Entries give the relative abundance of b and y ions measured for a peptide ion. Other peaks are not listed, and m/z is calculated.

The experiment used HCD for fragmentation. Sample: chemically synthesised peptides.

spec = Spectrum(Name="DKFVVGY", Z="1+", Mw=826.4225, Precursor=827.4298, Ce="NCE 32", ions=[(182.081,0.060,"y1"),(239.103,0.100,"y2"),(244.129,0.440,"b2"),(338.171,0.110,"y3"),(391.198,0.800,"b3"),(437.239,0.020,"y4"),(490.266,1.000,"b4"),(589.334,0.350,"b5"),(646.356,0.090,"b6")])

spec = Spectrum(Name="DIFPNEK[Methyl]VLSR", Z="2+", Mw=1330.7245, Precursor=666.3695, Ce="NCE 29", ions=[(175.119,0.040,"y1"),(229.118,0.250,"b2"),(262.151,0.020,"y2"),(375.235,0.030,"y3"),(376.187,0.040,"b3"),(430.253,0.010,"y7++"),(474.303,0.030,"y4"),(478.780,1.000,"y8++"),(552.314,0.810,"y9++"),(608.856,0.340,"y10++"),(616.414,0.070,"y5"),(716.325,0.020,"b6"),(745.457,0.030,"y6"),(859.500,0.050,"y7"),(956.552,0.690,"y8"),(1070.588,0.020,"b9"),(1103.621,0.110,"y9"),(1157.620,0.020,"b10")])

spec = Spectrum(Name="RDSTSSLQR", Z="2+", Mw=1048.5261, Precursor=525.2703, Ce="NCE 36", ions=[(175.119,1.000,"y1"),(272.135,0.250,"b2"),(374.185,0.090,"b7++"),(634.279,0.310,"b6"),(747.363,0.520,"b7"),(778.405,0.620,"y7"),(875.422,0.410,"b8"),(893.432,0.640,"y8")])

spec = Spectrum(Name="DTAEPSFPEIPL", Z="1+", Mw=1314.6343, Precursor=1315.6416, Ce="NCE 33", ions=[(217.082,0.070,"b2"),(229.155,1.000,"y2"),(288.119,0.120,"b3"),(342.239,0.250,"y3"),(417.162,0.460,"b4"),(514.214,0.140,"b5"),(568.334,0.420,"y5"),(601.246,0.180,"b6"),(715.403,0.060,"y6"),(748.315,0.380,"b7"),(845.368,0.030,"b8"),(899.487,0.050,"y8"),(974.410,0.060,"b9"),(1087.494,0.090,"b10")])

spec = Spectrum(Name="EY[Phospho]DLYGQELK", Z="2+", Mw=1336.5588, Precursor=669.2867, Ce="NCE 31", ions=[(147.113,0.140,"y1"),(260.197,0.190,"y2"),(373.080,0.060,"b2"),(389.239,0.100,"y3"),(488.106,0.240,"b3"),(517.298,0.060,"y4"),(574.320,1.000,"y5"),(601.191,0.070,"b4"),(737.383,0.830,"y6"),(764.254,0.020,"b5"),(850.467,0.180,"y7"),(965.494,0.250,"y8"),(1208.523,0.050,"y9")])

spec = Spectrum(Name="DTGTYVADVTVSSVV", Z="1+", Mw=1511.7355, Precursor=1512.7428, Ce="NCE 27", ions=[(637.283,0.570,"b6"),(708.320,0.430,"b7"),(823.347,0.480,"b8"),(922.415,1.000,"b9"),(1023.463,0.540,"b10"),(1122.531,0.230,"b11"),(1209.563,0.170,"b12")])

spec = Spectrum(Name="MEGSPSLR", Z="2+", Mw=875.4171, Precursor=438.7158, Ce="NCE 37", ions=[(175.119,0.290,"y1"),(236.648,0.090,"y4++"),(261.090,0.160,"b2"),(280.164,0.060,"y5++"),(288.203,0.050,"y2"),(318.112,0.060,"b3"),(375.235,0.080,"y3"),(472.288,0.390,"y4"),(559.320,0.090,"y5"),(616.341,1.000,"y6"),(745.384,0.470,"y7")])